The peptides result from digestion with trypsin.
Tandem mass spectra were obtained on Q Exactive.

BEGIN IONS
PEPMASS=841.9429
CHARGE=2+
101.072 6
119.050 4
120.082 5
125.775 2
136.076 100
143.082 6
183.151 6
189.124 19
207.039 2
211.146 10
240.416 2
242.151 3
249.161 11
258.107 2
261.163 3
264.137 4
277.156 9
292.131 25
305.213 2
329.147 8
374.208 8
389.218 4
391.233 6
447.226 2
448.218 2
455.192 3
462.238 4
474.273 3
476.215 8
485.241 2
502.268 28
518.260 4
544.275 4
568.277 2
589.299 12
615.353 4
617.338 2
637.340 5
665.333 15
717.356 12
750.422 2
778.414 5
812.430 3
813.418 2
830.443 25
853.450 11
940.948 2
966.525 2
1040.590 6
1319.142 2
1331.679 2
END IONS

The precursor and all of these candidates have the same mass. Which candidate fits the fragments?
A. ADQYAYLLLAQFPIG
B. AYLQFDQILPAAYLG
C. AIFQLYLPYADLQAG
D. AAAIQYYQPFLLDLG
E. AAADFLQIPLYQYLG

Answer: E, AAADFLQIPLYQYLG.

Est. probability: 0.99
Identified fragments:
mz,ion
101.072,imm Q
120.082,imm F
136.076,imm Y
143.082,b2
183.151,internal-IP-CO
189.124,y2
211.146,internal-IP
242.151,internal-LQ
249.161,internal-LY-CO
258.107,internal-AAD
264.137,internal-YQ-CO
277.156,internal-LY
292.131,internal-YQ
329.147,b4
374.208,internal-PLY
389.218,internal-FLQ
447.226,internal-ADFL
448.218,a5
455.192,internal-YQY
462.238,y4-H2O
476.215,b5
502.268,internal-PLYQ
568.277,internal-LYQY
589.299,b6
665.333,internal-PLYQY
717.356,b7
778.414,internal-PLYQYL
812.430,b8-H2O
813.418,b8-NH3
830.443,b8
853.450,y7
966.525,y8